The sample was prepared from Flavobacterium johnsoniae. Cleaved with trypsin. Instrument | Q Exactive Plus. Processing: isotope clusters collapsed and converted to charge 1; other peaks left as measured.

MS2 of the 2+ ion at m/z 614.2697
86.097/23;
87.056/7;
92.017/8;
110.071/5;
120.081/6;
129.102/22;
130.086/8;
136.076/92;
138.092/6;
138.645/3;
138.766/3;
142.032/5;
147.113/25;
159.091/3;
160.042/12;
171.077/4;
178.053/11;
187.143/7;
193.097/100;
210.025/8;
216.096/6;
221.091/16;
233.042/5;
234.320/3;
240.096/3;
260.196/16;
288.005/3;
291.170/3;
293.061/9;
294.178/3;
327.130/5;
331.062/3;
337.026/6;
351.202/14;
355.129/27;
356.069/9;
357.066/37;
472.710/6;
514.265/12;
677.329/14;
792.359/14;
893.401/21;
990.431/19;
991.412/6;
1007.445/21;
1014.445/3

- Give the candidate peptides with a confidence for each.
  GYNTDYYGFK - 99%

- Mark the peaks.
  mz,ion
147.113,y1
294.178,y2
351.202,y3
514.265,y4
677.329,y5
792.359,y6
893.401,y7
1007.445,y8
221.091,b2
129.102,y1-H2O
130.086,y1-NH3
193.097,a2
216.096,NT internal
87.056,imm(N)
120.081,imm(F)
136.076,imm(Y)

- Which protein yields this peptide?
  Shikimate dehydrogenase (SAMN05444388_105337, A0A1M5PDT7), residues 103 to 112.